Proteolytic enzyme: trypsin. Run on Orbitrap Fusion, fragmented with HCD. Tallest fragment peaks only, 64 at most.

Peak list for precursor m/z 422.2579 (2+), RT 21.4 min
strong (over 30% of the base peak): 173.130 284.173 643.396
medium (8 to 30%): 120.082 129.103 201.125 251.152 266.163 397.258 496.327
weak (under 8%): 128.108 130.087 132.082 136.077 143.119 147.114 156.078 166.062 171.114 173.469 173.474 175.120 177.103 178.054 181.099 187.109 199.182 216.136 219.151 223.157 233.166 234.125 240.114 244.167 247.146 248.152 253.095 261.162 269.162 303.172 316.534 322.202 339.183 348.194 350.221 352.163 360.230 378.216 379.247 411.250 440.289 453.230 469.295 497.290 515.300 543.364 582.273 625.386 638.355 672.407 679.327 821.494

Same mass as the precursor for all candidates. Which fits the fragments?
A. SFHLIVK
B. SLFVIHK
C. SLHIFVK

Answer: B (SLFVIHK). Counting the matched b and y ions gives 1 for A, 8 for B and 4 for C.

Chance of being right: 99%
Ion assignments: 173.130 (a2) | 643.396 (y5) | 284.173 (y2) | 120.082 (Imm-F) | 266.163 (y2-H2O) | 397.258 (y3) | 201.125 (b2) | 496.327 (y4) | 251.152 (int. IH) | 129.103 (y1-H2O) | 497.290 (int. FVIH) | 147.114 (y1) | 219.151 (int. FV-CO) | 247.146 (int. FV) | 350.221 (int. VIH) | 130.087 (y1-NH3) | 223.157 (int. IH-CO) | 233.166 (int. LF-CO) | 348.194 (b3) | 379.247 (y3-H2O) | 322.202 (y5++) | 360.230 (int. LFV) | 261.162 (int. LF)